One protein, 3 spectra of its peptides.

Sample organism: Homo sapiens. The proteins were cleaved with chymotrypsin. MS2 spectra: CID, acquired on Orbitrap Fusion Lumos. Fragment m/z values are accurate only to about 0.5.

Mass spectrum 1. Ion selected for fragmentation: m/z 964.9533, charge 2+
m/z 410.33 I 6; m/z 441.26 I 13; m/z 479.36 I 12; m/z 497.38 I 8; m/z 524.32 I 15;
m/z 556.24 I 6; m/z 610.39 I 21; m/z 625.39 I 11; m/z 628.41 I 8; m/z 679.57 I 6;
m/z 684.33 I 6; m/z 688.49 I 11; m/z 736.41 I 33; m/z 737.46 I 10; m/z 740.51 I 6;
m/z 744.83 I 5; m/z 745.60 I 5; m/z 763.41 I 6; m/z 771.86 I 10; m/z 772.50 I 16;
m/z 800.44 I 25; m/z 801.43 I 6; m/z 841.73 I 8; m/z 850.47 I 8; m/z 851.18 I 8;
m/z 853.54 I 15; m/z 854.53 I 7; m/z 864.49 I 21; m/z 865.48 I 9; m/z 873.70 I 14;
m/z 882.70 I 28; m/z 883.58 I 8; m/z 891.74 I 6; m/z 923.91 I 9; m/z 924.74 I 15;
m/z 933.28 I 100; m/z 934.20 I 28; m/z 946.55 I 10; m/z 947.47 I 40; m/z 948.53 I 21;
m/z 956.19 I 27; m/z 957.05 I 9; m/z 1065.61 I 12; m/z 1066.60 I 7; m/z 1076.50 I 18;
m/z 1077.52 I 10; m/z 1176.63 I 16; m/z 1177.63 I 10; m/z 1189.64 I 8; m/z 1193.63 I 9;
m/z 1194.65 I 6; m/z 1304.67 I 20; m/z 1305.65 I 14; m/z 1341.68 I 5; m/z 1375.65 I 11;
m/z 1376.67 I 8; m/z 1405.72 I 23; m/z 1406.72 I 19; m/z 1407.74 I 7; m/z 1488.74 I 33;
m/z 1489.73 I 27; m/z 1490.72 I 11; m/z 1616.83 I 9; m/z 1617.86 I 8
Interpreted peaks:
441.26 y3 +KM(ox)F
625.39 y5 +AI
740.51 y6 +D
853.54 y7 +L
1065.61 y9 +PD
1193.63 y10 +Q
1405.72 y12 +PD
771.86 y13^2 +H
524.32 b5
736.41 b7 +PD
864.49 b8 +Q
1076.50 b10 +PD
1189.64 b11 +L
1304.67 b12 +D
1375.65 b13 +A
688.49 b13^2
1488.74 b14 +I
744.83 b14^2
1616.83 b15 +K
882.70 b16^2 +M(ox)
1176.63 y10-17
956.19 p-18^2
737.46 b7 isotope
854.53 y7 isotope
865.48 b8 isotope
1066.60 y9 isotope
1077.52 b10 isotope
1177.63 y10-17 isotope
1194.65 y10 isotope
1305.65 b12 isotope
1376.67 b13 isotope
1406.72 y12 isotope
1489.73 b14 isotope
1617.86 b15 isotope
Call: GTLDHPDQPDLDAIKM(ox)F
Estimated probability: 0.99

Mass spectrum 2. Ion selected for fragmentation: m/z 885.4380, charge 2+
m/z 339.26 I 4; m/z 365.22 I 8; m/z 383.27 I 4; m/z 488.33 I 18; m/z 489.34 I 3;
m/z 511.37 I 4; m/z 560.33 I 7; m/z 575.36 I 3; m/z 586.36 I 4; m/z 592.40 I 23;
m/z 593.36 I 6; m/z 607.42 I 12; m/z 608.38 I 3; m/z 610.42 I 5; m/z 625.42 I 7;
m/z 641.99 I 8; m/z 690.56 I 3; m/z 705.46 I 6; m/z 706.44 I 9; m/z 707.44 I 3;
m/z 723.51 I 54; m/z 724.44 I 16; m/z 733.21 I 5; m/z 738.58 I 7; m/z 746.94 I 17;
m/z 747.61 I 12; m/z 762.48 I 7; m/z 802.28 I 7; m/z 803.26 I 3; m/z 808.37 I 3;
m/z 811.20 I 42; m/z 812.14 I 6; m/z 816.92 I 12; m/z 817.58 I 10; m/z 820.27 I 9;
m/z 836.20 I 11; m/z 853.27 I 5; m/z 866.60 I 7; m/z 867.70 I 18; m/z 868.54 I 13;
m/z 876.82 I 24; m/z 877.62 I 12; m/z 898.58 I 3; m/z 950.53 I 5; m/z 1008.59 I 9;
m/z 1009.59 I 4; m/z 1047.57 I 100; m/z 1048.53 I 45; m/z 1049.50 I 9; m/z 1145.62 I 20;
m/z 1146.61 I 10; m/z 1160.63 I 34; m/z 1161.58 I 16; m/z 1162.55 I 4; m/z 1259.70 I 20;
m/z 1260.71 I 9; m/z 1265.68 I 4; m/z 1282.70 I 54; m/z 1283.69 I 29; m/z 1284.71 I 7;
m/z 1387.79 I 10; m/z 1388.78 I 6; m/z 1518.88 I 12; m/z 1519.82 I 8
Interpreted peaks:
488.33 y4
625.42 y5 +H
762.48 y6 +H
950.53 y8 +GM
1047.57 y9 +P
1160.63 y10 +L
1259.70 y11 +V
1387.79 y12 +K
1518.88 y13 +M
816.92 y14^2 +N
383.27 b3 +HNM
511.37 b4 +K
610.42 b5 +V
723.51 b6 +L
1008.59 b9 +PGM
1145.62 b10 +H
1282.70 b11 +H
641.99 b11^2
690.56 b12^2 +P
746.94 b13^2 +I
811.20 b14^2 +Q
607.42 y5-18
365.22 b3-18
592.40 b5-18
705.46 b6-18
706.44 b6-17
1265.68 b11-17
876.82 p-18^2
489.34 y4 isotope
707.44 b6-17 isotope
724.44 b6 isotope
1009.59 b9 isotope
1048.53 y9 isotope
1146.61 b10 isotope
1161.58 y10 isotope
1260.71 y11 isotope
1283.69 b11 isotope
1388.78 y12 isotope
1519.82 y13 isotope
Call: HNMKVLPGMHHPIQM
Estimated probability: 0.99

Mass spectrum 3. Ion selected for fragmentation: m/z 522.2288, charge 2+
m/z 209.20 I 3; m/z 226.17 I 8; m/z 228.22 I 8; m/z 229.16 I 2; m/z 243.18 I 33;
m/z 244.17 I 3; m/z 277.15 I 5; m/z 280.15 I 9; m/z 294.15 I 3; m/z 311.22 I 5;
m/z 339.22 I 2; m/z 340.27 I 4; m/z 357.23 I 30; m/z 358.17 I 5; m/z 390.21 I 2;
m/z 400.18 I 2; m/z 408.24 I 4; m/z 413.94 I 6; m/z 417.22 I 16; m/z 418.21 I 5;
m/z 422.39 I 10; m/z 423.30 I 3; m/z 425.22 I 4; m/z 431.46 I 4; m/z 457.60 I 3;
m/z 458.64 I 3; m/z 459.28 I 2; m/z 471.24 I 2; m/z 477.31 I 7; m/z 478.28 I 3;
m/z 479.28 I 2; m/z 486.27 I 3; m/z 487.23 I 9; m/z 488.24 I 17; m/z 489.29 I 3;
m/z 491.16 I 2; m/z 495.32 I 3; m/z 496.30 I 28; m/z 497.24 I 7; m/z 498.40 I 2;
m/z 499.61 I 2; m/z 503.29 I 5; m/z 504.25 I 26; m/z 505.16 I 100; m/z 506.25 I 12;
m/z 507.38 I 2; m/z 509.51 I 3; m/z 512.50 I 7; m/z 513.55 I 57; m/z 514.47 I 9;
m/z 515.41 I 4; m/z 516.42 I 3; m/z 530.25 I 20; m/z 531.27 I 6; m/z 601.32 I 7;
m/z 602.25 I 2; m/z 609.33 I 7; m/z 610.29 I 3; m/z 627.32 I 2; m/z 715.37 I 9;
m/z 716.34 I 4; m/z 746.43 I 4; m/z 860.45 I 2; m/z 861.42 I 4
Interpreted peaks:
280.15 y2 +NM(ox)
417.22 y3 +H
530.25 y4 +L
601.32 y5 +A
715.37 y6 +N
422.39 y7^2 +Q
627.32 b6
400.18 y3-17
311.22 b3-18
425.22 b4-18
496.30 b5-18
609.33 b6-18
746.43 b7-18
860.45 b8-18
861.42 b8-17
486.27 a5
513.55 p-18^2
418.21 y3 isotope
531.27 y4 isotope
602.25 y5 isotope
716.34 y6 isotope
Call: EAQNALHNM(ox)
Estimated probability: 0.99

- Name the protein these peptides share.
  CUGBP Elav-like family member 1 (CELF1, Q92879).

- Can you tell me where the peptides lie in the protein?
  GTLDHPDQPDLDAIKMF (3-19), EAQNALHNM (74-82), HNMKVLPGMHHPIQM (80-94).

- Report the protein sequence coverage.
  38 of 486 residues; coverage 8%.